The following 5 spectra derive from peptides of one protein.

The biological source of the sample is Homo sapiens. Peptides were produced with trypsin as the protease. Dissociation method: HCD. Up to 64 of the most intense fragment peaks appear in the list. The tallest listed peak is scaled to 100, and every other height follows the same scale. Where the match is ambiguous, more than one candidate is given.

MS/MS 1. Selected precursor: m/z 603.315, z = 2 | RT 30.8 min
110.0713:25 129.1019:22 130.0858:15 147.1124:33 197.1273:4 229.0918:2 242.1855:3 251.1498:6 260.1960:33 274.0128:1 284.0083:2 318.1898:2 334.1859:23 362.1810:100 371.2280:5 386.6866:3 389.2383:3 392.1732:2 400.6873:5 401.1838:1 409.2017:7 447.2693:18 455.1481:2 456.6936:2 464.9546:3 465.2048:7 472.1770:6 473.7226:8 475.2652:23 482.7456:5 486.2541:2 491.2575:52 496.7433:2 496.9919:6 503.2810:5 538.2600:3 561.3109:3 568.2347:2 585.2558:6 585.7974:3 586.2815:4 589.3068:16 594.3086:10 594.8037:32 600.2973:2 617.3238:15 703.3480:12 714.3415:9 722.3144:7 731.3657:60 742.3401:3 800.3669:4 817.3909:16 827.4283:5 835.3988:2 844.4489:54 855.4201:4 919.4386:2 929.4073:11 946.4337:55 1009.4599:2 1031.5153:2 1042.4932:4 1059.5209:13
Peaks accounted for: 110.0713 is H immonium | 129.1019 is y1-H2O | 130.0858 is y1-NH3 | 147.1124 is y1 | 197.1273 is a2 | 229.0918 is NN internal | 242.1855 is y2-H2O | 251.1498 is LH internal | 260.1960 is y2 | 334.1859 is a3 | 362.1810 is b3 | 371.2280 is y3-H2O | 389.2383 is y3 | 400.6873 is b7-NH3++ | 409.2017 is b7++ | 447.2693 is a4 | 465.2048 is b8-NH3++ | 472.1770 is NNNE internal | 473.7226 is b8++ | 475.2652 is b4 | 482.7456 is y8-NH3++ | 486.2541 is y4-NH3 | 491.2575 is y8++ | 503.2810 is y4 | 561.3109 is a5 | 589.3068 is b5 | 594.3086 is precursor-H2O++ | 594.8037 is precursor-NH3++ | 600.2973 is y5-NH3 | 617.3238 is y5 | 703.3480 is b6 | 714.3415 is y6-NH3 | 731.3657 is y6 | 800.3669 is b7-NH3 | 817.3909 is b7 | 827.4283 is y7-NH3 | 844.4489 is y7 | 929.4073 is b8-NH3 | 946.4337 is b8 | 1042.4932 is b9-NH3 | 1059.5209 is b9
Possible peptides: {"[-17.0265]-QLHLNNNELK": "very strong"}

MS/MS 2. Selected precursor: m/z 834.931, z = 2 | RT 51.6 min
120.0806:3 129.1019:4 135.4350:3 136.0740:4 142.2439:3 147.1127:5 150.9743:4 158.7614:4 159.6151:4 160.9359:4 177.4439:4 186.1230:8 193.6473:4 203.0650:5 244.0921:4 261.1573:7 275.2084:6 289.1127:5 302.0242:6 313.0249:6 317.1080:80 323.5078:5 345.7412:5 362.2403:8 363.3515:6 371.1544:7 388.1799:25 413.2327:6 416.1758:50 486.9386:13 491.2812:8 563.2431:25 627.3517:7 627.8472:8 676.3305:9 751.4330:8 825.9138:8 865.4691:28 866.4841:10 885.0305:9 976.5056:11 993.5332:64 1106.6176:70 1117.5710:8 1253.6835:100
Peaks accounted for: 120.0806 is F immonium | 129.1019 is y1-H2O | 147.1127 is y1 | 203.0650 is b2 | 261.1573 is FI internal | 275.2084 is y2 | 289.1127 is a3 | 317.1080 is b3 | 362.2403 is y3 | 388.1799 is a4 | 416.1758 is b4 | 491.2812 is y4 | 563.2431 is b5 | 627.3517 is y10++ | 676.3305 is b6 | 751.4330 is y6 | 865.4691 is y7 | 976.5056 is y8-NH3 | 993.5332 is y8 | 1106.6176 is y9 | 1253.6835 is y10
Possible peptides: {"DSNVFIQNFLESKK": "very strong"}

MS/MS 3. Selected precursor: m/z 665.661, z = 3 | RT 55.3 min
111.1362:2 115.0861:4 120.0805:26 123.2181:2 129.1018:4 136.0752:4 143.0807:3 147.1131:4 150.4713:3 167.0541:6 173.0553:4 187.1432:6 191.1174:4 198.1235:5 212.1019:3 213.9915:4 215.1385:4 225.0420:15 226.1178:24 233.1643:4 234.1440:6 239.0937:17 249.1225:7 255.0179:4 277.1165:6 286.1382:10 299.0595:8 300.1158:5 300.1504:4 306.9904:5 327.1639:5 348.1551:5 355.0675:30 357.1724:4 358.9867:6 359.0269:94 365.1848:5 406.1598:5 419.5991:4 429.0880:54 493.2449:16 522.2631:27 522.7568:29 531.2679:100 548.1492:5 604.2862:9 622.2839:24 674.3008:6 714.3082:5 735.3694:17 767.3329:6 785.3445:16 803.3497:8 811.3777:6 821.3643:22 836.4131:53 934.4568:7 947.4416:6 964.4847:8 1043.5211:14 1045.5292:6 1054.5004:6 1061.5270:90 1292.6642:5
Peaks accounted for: 120.0805 is F immonium | 129.1018 is y1-H2O | 147.1131 is y1 | 173.0553 is b2 | 187.1432 is TI-CO internal | 198.1235 is PQ-CO internal | 215.1385 is TI internal | 226.1178 is PQ internal | 234.1440 is y2 | 286.1382 is b3 | 327.1639 is PQT internal | 348.1551 is y3-NH3 | 365.1848 is y3 | 493.2449 is y4 | 522.2631 is y9-H2O++ | 522.7568 is y9-NH3++ | 531.2679 is y9++ | 622.2839 is y5 | 674.3008 is b7 | 735.3694 is y6 | 803.3497 is b8-H2O | 821.3643 is b8 | 836.4131 is y7 | 934.4568 is b9 | 947.4416 is y8-NH3 | 964.4847 is y8 | 1043.5211 is y9-H2O | 1061.5270 is y9
Possible peptides: {"DGLSTEAFIPQTIEQMSK": "very strong"}

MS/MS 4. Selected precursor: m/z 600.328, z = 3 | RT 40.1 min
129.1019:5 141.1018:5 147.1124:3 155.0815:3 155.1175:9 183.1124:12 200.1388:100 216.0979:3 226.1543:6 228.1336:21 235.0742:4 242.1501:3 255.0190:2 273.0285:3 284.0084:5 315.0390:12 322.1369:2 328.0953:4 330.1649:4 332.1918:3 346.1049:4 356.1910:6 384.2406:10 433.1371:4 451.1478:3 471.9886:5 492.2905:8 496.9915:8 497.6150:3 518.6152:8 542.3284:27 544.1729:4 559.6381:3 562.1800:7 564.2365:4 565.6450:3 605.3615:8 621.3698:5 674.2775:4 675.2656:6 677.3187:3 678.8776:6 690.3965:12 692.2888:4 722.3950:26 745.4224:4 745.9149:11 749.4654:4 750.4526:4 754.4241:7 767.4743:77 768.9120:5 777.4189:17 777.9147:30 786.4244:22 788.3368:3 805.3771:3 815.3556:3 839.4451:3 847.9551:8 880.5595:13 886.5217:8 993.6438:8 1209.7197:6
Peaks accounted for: 129.1019 is y1-H2O | 147.1124 is y1 | 200.1388 is a2 | 216.0979 is QS internal | 226.1543 is PK internal | 228.1336 is b2 | 235.0742 is SM[+15.9949] internal | 242.1501 is IQ internal | 330.1649 is SEL internal | 332.1918 is y3 | 356.1910 is b3 | 384.2406 is y7++ | 451.1478 is SM[+15.9949]SE internal | 542.3284 is y5 | 605.3615 is y11++ | 621.3698 is PKPLNA internal | 678.8776 is y12++ | 690.3965 is y13-CH4SO++ | 722.3950 is y13++ | 750.4526 is y7-NH3 | 754.4241 is y14-CH4SO++ | 767.4743 is y7 | 777.4189 is y14-H2O++ | 777.9147 is y14-NH3++ | 786.4244 is y14++ | 880.5595 is y8 | 993.6438 is y9 | 1209.7197 is y11
Possible peptides: {"NIQSM[+15.9949]SELIPKPLNAK": "very strong"}

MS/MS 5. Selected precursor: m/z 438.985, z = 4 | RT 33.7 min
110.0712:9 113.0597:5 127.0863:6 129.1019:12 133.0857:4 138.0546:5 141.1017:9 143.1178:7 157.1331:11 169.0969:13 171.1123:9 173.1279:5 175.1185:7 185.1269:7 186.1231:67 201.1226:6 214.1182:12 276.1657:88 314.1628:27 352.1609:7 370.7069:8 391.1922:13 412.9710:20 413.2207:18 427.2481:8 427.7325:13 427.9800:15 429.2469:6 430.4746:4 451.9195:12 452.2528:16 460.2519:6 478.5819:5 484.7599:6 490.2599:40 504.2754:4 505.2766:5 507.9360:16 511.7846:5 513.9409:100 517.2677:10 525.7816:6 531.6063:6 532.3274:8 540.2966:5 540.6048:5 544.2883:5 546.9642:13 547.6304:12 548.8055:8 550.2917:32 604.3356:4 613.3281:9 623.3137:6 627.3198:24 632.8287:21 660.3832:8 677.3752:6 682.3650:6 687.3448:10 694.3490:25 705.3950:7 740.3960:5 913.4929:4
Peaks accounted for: 110.0712 is H immonium | 143.1178 is VA-CO internal | 171.1123 is VA internal | 175.1185 is y1 | 186.1231 is a2 | 214.1182 is b2 | 276.1657 is y2 | 314.1628 is y5++ | 352.1609 is HVD internal | 370.7069 is y6++ | 391.1922 is y3 | 427.2481 is y7++ | 451.9195 is y11+++ | 452.2528 is y11+++ isotope | 484.7599 is y8++ | 490.2599 is y4 | 513.9409 is y13+++ | 540.2966 is y9-NH3++ | 546.9642 is y14+++ | 548.8055 is y9++ | 613.3281 is y10++ | 627.3198 is y5 | 677.3752 is y11++ | 740.3960 is y6
Possible peptides: {"NVADKEKDLLHVDTR": "very strong"}

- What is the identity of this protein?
  SLIT and NTRK-like protein 4 (SLITRK4, Q8IW52).

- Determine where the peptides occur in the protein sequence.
  QLHLNNNELK (111-120), NIQSMSELIPKPLNAK (365-380), DGLSTEAFIPQTIEQMSK (679-696), NVADKEKDLLHVDTR (723-737), DSNVFIQNFLESKK (754-767).

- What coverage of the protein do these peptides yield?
  73 of 837 amino acid residues (9%).